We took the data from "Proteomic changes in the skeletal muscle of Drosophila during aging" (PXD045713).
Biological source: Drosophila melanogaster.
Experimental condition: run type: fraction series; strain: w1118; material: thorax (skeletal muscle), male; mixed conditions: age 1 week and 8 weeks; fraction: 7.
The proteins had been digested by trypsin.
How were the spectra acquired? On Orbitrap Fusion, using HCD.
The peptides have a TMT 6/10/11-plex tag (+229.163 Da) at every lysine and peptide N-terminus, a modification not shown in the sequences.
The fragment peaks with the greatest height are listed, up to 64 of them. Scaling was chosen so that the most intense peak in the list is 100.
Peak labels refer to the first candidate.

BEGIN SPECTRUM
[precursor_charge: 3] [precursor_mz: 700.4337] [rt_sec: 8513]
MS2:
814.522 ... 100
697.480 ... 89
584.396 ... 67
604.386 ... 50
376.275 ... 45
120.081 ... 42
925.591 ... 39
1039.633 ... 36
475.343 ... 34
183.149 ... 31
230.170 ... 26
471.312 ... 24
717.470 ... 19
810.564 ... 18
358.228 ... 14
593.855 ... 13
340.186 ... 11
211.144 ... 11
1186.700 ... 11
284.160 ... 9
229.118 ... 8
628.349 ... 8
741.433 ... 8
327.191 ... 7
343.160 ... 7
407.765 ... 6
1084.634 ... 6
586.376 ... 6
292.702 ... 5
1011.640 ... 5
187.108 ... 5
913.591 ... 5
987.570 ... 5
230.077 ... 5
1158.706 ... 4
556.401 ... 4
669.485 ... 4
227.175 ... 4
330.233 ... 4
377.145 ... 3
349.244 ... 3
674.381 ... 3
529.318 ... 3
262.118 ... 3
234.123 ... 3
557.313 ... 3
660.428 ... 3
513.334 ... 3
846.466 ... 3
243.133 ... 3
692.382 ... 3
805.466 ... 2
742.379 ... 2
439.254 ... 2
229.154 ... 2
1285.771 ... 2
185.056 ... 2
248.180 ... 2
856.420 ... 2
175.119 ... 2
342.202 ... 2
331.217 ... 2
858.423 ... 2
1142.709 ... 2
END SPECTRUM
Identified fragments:
376.275	y(1)
475.343	y(2)
604.386	y(3)
717.470	y(4)
814.522	y(5)
407.765	y(5)^2
913.591	y(6)
358.228	b(1)
471.312	b(2)
584.396	b(3)
697.480	b(4)
810.564	b(5)
925.591	b(6)
1039.633	b(7)
1186.700	b(8)
1285.771	b(9)
586.376	y(3)-H2O
330.233	a(1)
556.401	a(3)
669.485	a(4)
1011.640	a(7)
1158.706	a(8)
183.149	int(PI-CO)
211.144	int(PI)
227.175	int(LL)
229.118	int(ID)
230.077	int(DN)
234.123	int(NF-CO)
243.133	int(IE)
262.118	int(NF)
340.186	int(PIE)
342.202	int(IID)
343.160	int(IDN)
377.145	int(DNF)
439.254	int(VPIE)
120.081	imm(F)
230.170	whole tag
Call: QLLIIDNFVPIEVK
Estimated confidence: firm, 99%
Mods: only the fixed ones
Elemental formula: C94[13C]8H169N19[15N]2O25
Precursor mass error: -0.7 ppm
Bond coverage: 13 of 13
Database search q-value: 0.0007
Order taken from the database: none